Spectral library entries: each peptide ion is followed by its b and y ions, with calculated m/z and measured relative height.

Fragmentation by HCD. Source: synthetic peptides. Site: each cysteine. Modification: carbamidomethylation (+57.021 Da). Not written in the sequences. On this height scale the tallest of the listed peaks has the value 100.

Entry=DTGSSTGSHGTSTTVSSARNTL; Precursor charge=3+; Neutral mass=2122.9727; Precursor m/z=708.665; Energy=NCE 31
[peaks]
(1294.660; 4.0) y13
(1277.524; 2.0) b14
(1136.591; 4.0) y11
(1075.429; 3.0) b12
(1049.559; 2.0) y10
(996.946; 3.0) b21 2+
(988.397; 3.0) b11
(954.456; 44.0) y20 2+
(948.511; 14.0) y9
(925.946; 14.0) y19 2+
(889.401; 4.0) b19 2+
(882.430; 16.0) y18 2+
(847.463; 23.0) y8
(838.914; 11.0) y17 2+
(788.390; 6.0) y16 2+
(759.879; 3.0) y15 2+
(748.395; 100.0) y7
(716.363; 9.0) y14 2+
(661.363; 27.0) y6
(639.266; 2.0) b14 2+
(574.331; 11.0) y5
(503.294; 5.0) y4
(424.235; 2.0) y8 2+
(374.701; 2.0) y7 2+
(361.135; 6.0) b4
(274.103; 3.0) b3
(233.150; 2.0) y2
(217.082; 23.0) b2
(132.102; 3.0) y1

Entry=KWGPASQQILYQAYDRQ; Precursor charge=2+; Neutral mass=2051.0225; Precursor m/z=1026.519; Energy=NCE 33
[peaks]
(1512.744; 9.0) y12
(1471.769; 2.0) b13
(1425.712; 10.0) y11
(1297.654; 34.0) y10
(1272.674; 4.0) b11
(1169.595; 45.0) y9
(1109.610; 9.0) b10
(1056.511; 85.0) y8
(996.526; 14.0) b9
(962.471; 24.0) y16 2+
(953.484; 9.0) b16 2+
(943.427; 79.0) y7
(883.442; 11.0) b8
(869.431; 18.0) y15 2+
(840.921; 19.0) y14 2+
(780.363; 51.0) y6
(755.383; 13.0) b7
(736.388; 2.0) b13 2+
(652.305; 58.0) y5
(581.268; 32.0) y4
(540.293; 13.0) b5
(442.225; 1.0) b8 2+
(418.204; 22.0) y3
(372.203; 24.0) b3
(315.182; 25.0) b2
(303.178; 100.0) y2
(147.076; 7.0) y1

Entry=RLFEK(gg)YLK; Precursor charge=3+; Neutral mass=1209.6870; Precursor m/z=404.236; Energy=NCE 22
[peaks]
(951.505; 12.0) b6
(794.441; 10.0) y5
(788.441; 14.0) b5
(665.398; 44.0) y4
(546.303; 53.0) b4
(532.798; 25.0) b7 2+
(476.256; 26.0) b6 2+
(471.258; 3.0) y6 2+
(423.260; 100.0) y3
(417.261; 81.0) b3
(397.724; 3.0) y5 2+
(394.724; 37.0) b5 2+
(333.203; 13.0) y4 2+
(273.655; 5.0) b4 2+
(270.192; 39.0) b2
(260.197; 55.0) y2
(209.134; 1.0) b3 2+
(147.113; 91.0) y1

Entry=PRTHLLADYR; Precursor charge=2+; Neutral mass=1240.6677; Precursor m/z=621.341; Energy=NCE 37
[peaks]
(1067.563; 1.0) b9
(988.521; 5.0) y8
(904.500; 45.0) b8
(887.473; 11.0) y7
(789.473; 2.0) b7
(750.414; 3.0) y6
(718.436; 4.0) b6
(637.330; 4.0) y5
(605.352; 2.0) b5
(492.268; 3.0) b4
(452.754; 4.0) b8 2+
(359.722; 3.0) b6 2+
(355.209; 2.0) b3
(338.182; 100.0) y2
(303.180; 3.0) b5 2+
(254.161; 7.0) b2
(175.119; 17.0) y1

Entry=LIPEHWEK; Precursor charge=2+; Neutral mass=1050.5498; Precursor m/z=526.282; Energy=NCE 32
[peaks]
(825.389; 83.0) y6
(728.336; 9.0) y5
(599.294; 20.0) y4
(469.740; 2.0) y7 2+
(462.235; 10.0) y3
(413.198; 100.0) y6 2+
(300.150; 2.0) y4 2+
(276.155; 1.0) y2
(227.175; 13.0) b2
(147.113; 6.0) y1